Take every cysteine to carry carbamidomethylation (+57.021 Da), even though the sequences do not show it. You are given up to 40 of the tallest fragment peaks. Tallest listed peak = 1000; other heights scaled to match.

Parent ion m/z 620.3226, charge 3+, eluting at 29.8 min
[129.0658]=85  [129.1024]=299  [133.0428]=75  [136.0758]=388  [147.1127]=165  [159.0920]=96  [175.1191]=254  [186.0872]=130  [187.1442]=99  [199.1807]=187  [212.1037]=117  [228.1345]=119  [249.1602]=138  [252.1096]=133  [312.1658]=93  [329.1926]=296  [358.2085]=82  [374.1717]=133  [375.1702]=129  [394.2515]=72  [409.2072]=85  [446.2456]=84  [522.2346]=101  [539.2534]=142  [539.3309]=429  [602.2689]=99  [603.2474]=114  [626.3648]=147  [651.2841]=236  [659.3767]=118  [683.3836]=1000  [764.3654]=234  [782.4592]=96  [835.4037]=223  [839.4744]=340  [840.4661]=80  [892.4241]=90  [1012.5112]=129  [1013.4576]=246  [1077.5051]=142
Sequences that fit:
1. NHNGVELAGQGVGSPLPGR [very strong]
Chemical formula: C78H127N27O26; Calculated monoisotopic mass: 1857.9446 Da; Backbone bonds with an ion: 13 of 18; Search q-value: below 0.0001; Measured neutral mass: 1857.946 Da; Order taken from the database: N1-H2, N3-V5, P15-L16, P17-G18
Fragment ions:
[129.0658]=85[int. AG]  [129.1024]=299[n/a]  [133.0428]=75[n/a]  [136.0758]=388[n/a]  [147.1127]=165[n/a]  [159.0920]=96[n/a]  [175.1191]=254[y1]  [186.0872]=130[int. GQ]  [187.1442]=99[n/a]  [199.1807]=187[n/a]  [212.1037]=117[n/a]  [228.1345]=119[n/a]  [249.1602]=138[n/a]  [252.1096]=133[b2]  [312.1658]=93[y3-NH3]  [329.1926]=296[y3]  [358.2085]=82[n/a]  [374.1717]=133[b7-NH3++]  [375.1702]=129[n/a]  [394.2515]=72[n/a]  [409.2072]=85[b8-H2O++]  [446.2456]=84[n/a]  [522.2346]=101[b5]  [539.2534]=142[b11++]  [539.3309]=429[y5]  [602.2689]=99[n/a]  [603.2474]=114[n/a]  [626.3648]=147[y6]  [651.2841]=236[b6]  [659.3767]=118[n/a]  [683.3836]=1000[y7]  [764.3654]=234[b7]  [782.4592]=96[y8]  [835.4037]=223[b8]  [839.4744]=340[y9]  [840.4661]=80[n/a]  [892.4241]=90[b9]  [1012.5112]=129[n/a]  [1013.4576]=246[n/a]  [1077.5051]=142[b11]

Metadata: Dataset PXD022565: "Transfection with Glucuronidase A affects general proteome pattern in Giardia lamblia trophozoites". Sampled organism(s): Giardia duodenalis assemblage B. Conditions of this sample: strain: WBC6; material: trophozoites; genotype: wild type (untransfected); medium: modified TYI-S-33. Enzyme: trypsin. Fragmentation by HCD; spectra measured on Q Exactive HF.